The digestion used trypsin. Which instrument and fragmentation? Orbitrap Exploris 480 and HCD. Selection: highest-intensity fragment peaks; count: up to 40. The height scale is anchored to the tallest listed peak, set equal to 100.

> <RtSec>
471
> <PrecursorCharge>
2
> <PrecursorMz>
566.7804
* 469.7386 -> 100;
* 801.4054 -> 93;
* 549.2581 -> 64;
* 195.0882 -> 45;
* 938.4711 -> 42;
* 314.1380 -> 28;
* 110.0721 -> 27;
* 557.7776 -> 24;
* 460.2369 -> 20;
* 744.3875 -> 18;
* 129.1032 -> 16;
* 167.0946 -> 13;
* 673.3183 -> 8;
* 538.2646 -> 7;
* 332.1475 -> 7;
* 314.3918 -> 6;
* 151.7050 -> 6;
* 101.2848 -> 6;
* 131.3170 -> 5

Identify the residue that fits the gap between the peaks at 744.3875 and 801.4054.
Spacing 57.0179 -> glycine (G), residue mass 57.0215.

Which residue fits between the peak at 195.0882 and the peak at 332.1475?
Delta = 137.0593; match: histidine (H) (residue mass 137.0589).

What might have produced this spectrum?
GHHGGQVPMGR
Reliability: 99%

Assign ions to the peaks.
110.07: immonium H
167.09: a2
195.09: b2
314.14: b3-H2O
332.15: b3
460.24: y4
469.74: y9++
538.26: y10++
557.78: prec-H2O++
673.32: b7
744.39: y7
801.41: y8
938.47: y9

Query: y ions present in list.
y4, y7, y8, y9 and y10.

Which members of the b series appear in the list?
b2, b3 and b7.